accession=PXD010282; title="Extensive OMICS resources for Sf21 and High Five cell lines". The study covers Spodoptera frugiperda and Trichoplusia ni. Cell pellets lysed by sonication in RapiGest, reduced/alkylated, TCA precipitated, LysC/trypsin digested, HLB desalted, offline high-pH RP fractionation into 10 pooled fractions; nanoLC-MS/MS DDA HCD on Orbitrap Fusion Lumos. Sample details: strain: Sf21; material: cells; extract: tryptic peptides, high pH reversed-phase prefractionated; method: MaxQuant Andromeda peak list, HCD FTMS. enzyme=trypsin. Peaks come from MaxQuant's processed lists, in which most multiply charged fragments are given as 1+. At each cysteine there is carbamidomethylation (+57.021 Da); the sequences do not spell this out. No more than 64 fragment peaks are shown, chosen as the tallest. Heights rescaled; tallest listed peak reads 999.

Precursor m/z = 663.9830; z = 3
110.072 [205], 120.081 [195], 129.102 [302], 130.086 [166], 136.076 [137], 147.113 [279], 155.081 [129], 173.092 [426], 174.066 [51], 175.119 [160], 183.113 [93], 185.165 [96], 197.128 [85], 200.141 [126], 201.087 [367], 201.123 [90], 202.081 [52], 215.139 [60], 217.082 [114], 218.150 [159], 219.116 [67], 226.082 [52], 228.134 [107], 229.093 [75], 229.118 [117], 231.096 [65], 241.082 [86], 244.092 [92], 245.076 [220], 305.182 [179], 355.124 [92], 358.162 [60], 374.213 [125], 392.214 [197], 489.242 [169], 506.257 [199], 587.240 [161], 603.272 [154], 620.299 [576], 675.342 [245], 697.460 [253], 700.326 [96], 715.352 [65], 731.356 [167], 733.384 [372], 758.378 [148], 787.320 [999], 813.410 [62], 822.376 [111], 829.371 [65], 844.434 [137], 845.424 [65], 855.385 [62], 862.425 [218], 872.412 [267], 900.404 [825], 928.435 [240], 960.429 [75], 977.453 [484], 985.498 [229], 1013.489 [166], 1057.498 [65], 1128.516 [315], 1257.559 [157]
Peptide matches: {"AEAERDDLLDELNNSSAK": "secure, 99%"}
Mods: none; Calculated monoisotopic mass: 1988.9287 Da; Precursor error: -0.8 ppm; Cleavages seen: 12 of 17; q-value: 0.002; Observed mass: 1988.927 Da; Order taken from the database: A1-E2, A3-D7
Interpreted peaks: 129.102 = y1-H2O; 130.086 = y1-NH3; 147.113 = y1; 173.092 = a2; 200.141 = y2-H2O; 201.087 = b2; 201.123 = y2-NH3; 202.081 = NS internal; 217.082 = DE-CO internal; 218.150 = y2; 228.134 = LN internal; 229.093 = NN internal; 229.118 = DL internal; 245.076 = DE internal; 305.182 = y3; 358.162 = LDE internal; 392.214 = y4; 506.257 = y5; 603.272 = y6-NH3; 620.299 = y6; 733.384 = y7; 787.320 = b7; 862.425 = y8; 872.412 = a8; 900.404 = b8; 960.429 = y9-NH3; 977.453 = y9; 985.498 = a9; 1013.489 = b9; 1128.516 = b10; 1257.559 = b11